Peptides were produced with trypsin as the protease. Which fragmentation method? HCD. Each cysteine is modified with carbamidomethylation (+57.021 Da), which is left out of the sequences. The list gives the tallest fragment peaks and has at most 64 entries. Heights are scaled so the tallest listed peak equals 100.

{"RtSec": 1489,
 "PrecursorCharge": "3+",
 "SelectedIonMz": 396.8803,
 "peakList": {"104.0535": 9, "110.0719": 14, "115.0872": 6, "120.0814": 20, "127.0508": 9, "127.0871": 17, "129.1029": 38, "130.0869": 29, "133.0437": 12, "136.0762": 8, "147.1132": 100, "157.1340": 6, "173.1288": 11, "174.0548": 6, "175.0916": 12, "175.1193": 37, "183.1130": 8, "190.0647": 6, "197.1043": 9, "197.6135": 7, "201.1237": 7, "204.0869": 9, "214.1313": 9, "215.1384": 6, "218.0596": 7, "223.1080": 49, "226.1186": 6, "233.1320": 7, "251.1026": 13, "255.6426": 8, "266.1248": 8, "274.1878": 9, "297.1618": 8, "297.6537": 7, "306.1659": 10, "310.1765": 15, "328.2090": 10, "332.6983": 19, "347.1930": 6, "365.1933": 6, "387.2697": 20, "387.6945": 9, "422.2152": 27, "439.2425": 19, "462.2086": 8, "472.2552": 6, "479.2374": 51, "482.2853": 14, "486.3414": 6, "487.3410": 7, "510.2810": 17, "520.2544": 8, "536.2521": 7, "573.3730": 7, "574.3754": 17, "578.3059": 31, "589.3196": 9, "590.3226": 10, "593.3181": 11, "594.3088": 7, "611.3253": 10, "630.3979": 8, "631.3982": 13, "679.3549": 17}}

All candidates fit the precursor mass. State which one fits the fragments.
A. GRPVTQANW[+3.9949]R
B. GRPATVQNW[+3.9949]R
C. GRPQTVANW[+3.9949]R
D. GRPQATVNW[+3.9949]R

Answer: D

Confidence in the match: probable
Labelled peaks: y1 at 175.1193, b2-17 at 197.1043, b2 at 214.1313, b5^2 at 255.6426, b6-18^2 at 297.1618, b6-17^2 at 297.6537, b6^2 at 306.1659, b7-17^2 at 347.1930, y2 at 365.1933, b4-17 at 422.2152, b4 at 439.2425, y3-17 at 462.2086, y3 at 479.2374, a5 at 482.2853, b5 at 510.2810, y4 at 578.3059, b6-18 at 593.3181, b6-17 at 594.3088, b6 at 611.3253, y5 at 679.3549